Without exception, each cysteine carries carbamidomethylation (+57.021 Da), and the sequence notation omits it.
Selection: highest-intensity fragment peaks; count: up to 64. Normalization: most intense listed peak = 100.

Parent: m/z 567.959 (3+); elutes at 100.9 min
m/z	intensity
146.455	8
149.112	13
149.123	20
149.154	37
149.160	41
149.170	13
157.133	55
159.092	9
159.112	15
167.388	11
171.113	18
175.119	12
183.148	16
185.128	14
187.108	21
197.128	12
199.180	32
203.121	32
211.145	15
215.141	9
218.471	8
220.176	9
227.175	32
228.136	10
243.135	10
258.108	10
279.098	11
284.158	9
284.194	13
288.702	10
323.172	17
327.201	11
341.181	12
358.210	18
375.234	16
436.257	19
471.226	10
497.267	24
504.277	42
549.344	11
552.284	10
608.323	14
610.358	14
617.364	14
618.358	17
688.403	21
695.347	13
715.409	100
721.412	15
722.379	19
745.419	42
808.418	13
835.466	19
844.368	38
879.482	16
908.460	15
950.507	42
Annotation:
mz,ion
175.119,y1
358.210,y3-NH3
375.234,y3
504.277,y4
617.364,y5
688.403,y6
745.419,y7
844.368,b8
Match: SPQESLSDLGAIESLR - 90%
Mods: none
Chemical formula: C71H120N20O28
Calculated monoisotopic mass: 1700.8581 Da
Intensity explained: 18%
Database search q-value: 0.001
Protein match: Syndetin (VPS50, Q96JG6)
Neutral mass: 1700.855 Da
Residues the ladder does not order: S1-D8, S14-L15

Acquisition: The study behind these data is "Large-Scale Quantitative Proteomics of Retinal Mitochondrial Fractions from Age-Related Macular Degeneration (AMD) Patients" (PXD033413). This sample is of Homo sapiens origin. Sample details: material: retinal pigment epithelium, organelle-enriched fraction; clinical group: early AMD (Minnesota Grading System stage 2). Digestion of the proteins employed trypsin. Instrument used: Orbitrap Fusion Lumos.